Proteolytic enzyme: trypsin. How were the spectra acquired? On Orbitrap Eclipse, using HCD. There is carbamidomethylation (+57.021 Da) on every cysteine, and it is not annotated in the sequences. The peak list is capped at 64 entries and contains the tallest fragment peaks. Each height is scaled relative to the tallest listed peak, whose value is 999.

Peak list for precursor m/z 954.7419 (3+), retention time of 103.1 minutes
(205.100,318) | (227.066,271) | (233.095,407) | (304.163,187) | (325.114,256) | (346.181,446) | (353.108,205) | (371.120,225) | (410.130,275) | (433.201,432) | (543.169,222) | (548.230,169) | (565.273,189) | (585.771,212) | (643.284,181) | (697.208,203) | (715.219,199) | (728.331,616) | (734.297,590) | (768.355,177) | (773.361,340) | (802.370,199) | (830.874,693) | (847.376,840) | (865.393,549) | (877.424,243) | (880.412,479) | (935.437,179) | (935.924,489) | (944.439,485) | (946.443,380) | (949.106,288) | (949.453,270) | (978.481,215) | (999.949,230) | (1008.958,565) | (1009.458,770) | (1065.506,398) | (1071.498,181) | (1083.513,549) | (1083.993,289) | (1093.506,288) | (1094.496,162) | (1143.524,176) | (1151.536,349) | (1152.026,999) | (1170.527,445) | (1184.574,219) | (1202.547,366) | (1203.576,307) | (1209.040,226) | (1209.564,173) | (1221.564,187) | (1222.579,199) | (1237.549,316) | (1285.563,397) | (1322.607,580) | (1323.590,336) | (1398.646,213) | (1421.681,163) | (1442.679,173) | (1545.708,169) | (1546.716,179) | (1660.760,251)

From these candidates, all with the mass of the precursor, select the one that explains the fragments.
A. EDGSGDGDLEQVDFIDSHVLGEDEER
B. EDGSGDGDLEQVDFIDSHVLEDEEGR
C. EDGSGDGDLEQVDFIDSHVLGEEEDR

A, that is, EDGSGDGDLEQVDFIDSHVLGEDEER. Compare the matched b and y ions: 23 for A, 20 for B and 21 for C.

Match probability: 99%
Fragment ions:
227.066	b2-18
304.163	y2
371.120	b4-18
433.201	y3
543.169	b6-18
548.230	y4
585.771	y10^2
643.284	y11^2
715.219	b8-18
734.297	y6
773.361	y13^2
830.874	y14^2
847.376	y7
880.412	y15^2
935.437	y16-18^2
935.924	y16-17^2
944.439	y16^2
946.443	y8
999.949	y17-18^2
1008.958	y17^2
1009.458	y17^2 13C
1065.506	y18^2
1083.513	y9
1151.536	y20^2
1170.527	y10
1209.040	y21^2
1237.549	y22^2
1285.563	y11
1398.646	y12
1545.708	y13
1546.716	y13 13C
1660.760	y14